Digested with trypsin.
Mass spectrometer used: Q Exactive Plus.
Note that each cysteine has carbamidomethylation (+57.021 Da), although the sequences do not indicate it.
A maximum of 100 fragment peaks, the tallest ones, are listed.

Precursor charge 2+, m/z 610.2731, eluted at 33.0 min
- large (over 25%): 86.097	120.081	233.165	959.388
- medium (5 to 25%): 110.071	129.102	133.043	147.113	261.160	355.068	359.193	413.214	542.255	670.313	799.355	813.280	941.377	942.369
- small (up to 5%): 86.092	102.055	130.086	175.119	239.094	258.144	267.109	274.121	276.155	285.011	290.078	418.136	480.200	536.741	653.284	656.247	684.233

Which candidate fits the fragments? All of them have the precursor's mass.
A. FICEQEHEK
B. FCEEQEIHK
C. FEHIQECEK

Option A. b and y ions matched: 10 for A, 2 for B and 3 for C.

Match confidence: secure, 99%
Assigned peaks: 86.097 -> imm L/I | 102.055 -> imm E | 110.071 -> imm H | 120.081 -> imm F | 129.102 -> y1-H2O | 130.086 -> y1-NH3 | 133.043 -> imm C(cam) | 147.113 -> y1 | 233.165 -> a2 | 258.144 -> y2-H2O | 261.160 -> b2 | 267.109 -> int(EH) | 274.121 -> int(IC) | 276.155 -> y2 | 290.078 -> int(CE) | 413.214 -> y3 | 418.136 -> int(CEQ) | 480.200 -> y7++ | 536.741 -> y8++ | 542.255 -> y4 | 653.284 -> y5-NH3 | 670.313 -> y5 | 799.355 -> y6 | 941.377 -> y7-H2O | 942.369 -> y7-NH3 | 959.388 -> y7